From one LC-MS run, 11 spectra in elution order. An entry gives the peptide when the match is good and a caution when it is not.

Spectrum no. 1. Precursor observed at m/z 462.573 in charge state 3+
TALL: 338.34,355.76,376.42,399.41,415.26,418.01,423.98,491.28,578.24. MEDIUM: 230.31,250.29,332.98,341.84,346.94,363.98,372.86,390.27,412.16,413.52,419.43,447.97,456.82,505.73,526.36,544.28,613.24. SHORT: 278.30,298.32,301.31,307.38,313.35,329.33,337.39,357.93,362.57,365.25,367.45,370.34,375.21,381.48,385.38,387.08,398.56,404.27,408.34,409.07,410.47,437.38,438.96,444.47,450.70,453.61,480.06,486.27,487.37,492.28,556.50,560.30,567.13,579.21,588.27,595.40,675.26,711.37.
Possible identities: {"[+229.1629]-DT[+79.9663]ANDLAK[+229.1629]": "outside chance, 25%", "another sequence or form": "favoured, 75%"}
What each peak is: y1 376.42; y4++ 338.34; b2 526.36; b4-H3PO4 613.24; b5++ 413.52; b7++ 505.73; y3 560.30; b4 711.37

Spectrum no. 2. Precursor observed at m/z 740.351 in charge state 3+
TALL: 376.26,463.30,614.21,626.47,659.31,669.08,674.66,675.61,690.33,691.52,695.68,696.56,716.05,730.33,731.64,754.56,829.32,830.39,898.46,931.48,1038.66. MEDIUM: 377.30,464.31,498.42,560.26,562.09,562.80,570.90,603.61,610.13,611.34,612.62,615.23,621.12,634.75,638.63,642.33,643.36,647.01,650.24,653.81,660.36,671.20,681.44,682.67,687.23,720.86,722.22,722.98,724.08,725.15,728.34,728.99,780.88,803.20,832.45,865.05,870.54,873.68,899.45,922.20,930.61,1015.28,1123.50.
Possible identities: {"[+229.1629]-M[+15.9949]AQTNPT[+79.9663]PGS[+79.9663]LGPWK[+229.1629]": "favoured, 70%", "[+229.1629]-M[+15.9949]AQT[+79.9663]NPT[+79.9663]PGSLGPWK[+229.1629]": "outside chance, 15%", "another sequence or form": "outside chance, 15%"}
What each peak is under the best match: y1 376.26; y5 or b13++ 829.32; b10++ 695.68; b12-H3PO4++ 731.64; y3 659.31; y6-H3PO4 898.46; y3-NH3 642.33; b12++ 780.88; y2 562.09; y3-NH3 iso1 643.36; y3 iso1 660.36; b10-H3PO4++ 647.01; y1 iso1 377.30; b14++ or y14++ 922.20; y6-H3PO4 iso1 899.45

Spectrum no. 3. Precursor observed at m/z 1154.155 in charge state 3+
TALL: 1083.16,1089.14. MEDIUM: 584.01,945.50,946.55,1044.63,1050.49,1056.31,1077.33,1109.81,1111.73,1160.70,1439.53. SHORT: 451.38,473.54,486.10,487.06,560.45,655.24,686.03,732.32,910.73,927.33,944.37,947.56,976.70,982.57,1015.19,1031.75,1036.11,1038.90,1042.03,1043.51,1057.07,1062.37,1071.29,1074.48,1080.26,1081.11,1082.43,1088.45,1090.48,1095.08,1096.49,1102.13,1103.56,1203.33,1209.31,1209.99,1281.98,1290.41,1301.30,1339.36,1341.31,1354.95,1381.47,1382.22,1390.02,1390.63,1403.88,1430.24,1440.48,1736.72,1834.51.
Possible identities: no reliable match

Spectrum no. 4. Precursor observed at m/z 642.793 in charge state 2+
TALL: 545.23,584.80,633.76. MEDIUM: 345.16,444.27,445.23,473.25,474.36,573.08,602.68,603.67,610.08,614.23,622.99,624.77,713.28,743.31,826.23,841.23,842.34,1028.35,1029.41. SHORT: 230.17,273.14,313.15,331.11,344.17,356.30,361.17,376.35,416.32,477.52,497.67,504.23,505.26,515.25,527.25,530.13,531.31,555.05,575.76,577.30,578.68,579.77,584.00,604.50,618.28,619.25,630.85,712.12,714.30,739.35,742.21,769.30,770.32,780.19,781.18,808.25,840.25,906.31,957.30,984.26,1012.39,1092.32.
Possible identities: {"[+229.1629]-DVES[+79.9663]PSWR": "probable, 95%"}
Mods: a TMT 6/10/11-plex tag on the N-terminus and phosphorylation on S4
Backbone bonds with an ion: 4 of 7
What each peak is: y4 545.23; precursor-H2O++ 633.76; b1 345.16; b2 444.27; y7-H3PO4 842.34; y5-H3PO4 614.23; y6-H3PO4 743.31; b6-H3PO4 826.23; b2 iso1 445.23; y6 841.23; y2 361.17; a2 416.32; b7-H3PO4 1012.39; b6-H2O 906.31; y4-H2O 527.25; b5-H3PO4 739.35; b7-H2O 1092.32; y4++ 273.14; y2-NH3 344.17

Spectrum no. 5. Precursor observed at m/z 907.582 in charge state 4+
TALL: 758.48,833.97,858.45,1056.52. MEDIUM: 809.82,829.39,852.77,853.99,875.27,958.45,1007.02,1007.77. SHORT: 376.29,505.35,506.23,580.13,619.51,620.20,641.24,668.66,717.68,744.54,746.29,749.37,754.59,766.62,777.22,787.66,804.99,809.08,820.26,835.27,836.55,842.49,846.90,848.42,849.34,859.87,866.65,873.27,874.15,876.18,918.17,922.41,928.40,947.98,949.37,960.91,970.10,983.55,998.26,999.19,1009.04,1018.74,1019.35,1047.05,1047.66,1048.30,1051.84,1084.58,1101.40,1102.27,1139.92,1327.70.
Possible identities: not identified

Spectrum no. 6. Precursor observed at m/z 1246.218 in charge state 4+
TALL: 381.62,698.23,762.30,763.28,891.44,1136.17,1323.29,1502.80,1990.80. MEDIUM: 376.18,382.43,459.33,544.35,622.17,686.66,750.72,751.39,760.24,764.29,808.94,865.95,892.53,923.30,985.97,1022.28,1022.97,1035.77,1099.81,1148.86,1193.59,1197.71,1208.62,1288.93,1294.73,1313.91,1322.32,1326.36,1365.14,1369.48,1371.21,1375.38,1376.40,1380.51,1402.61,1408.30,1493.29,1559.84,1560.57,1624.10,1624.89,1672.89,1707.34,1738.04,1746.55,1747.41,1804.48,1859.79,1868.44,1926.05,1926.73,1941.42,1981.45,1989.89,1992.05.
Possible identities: unassigned

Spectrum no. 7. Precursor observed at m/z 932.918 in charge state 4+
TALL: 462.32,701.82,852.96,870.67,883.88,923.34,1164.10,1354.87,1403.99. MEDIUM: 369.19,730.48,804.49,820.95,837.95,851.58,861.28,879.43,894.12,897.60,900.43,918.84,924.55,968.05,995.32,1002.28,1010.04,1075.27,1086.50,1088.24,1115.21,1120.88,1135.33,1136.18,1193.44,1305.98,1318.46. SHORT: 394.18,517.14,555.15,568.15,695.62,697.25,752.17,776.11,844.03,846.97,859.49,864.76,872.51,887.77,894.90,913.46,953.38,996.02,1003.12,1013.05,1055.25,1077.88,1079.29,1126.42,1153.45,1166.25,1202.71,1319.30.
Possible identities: none found

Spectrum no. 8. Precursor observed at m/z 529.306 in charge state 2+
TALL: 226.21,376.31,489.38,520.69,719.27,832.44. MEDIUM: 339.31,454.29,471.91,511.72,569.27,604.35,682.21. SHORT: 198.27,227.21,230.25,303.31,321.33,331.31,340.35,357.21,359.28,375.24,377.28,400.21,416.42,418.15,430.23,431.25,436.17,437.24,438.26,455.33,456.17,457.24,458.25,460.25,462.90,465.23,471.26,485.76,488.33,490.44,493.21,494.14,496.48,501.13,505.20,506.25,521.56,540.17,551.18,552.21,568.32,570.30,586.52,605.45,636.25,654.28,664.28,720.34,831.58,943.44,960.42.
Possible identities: none found

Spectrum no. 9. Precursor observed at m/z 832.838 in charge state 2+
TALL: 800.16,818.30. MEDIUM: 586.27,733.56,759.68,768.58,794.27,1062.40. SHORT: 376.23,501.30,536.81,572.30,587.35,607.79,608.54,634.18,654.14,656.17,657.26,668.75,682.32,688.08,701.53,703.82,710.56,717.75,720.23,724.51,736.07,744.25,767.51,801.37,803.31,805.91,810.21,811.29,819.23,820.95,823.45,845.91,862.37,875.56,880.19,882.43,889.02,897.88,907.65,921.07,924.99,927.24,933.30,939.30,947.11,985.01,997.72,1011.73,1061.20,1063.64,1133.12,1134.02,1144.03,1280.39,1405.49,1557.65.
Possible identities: no confident match

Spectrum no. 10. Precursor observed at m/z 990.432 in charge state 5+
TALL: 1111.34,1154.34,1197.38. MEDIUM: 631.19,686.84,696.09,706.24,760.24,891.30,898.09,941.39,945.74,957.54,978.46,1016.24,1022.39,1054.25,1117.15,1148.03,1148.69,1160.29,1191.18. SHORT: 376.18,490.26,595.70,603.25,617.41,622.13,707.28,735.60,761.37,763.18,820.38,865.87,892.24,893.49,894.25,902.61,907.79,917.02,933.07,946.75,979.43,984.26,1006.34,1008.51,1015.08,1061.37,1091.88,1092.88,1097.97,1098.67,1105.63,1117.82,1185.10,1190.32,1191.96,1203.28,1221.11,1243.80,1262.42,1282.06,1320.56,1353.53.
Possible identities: none found

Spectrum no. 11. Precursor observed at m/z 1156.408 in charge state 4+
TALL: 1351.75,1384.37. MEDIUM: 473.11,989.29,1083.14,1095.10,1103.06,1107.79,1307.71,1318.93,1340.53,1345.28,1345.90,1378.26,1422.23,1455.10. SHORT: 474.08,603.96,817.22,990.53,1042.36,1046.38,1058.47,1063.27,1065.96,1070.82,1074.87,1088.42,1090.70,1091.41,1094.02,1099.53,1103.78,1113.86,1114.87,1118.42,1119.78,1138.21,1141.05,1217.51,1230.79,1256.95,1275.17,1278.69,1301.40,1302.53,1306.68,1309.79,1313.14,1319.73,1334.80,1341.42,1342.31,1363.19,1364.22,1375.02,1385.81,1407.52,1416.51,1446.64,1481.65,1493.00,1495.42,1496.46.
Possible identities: unassigned

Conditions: The sample was sourced from Homo sapiens. Sample details: strain: HEK293T; material: cells; extract: phosphopeptide enrichment (Fe-NTA); fraction: 2. Protease: trypsin. The measurements used Orbitrap Fusion Lumos as the mass spectrometer and CID for fragmentation. MS2 resolution: low (0.5 m/z tolerance).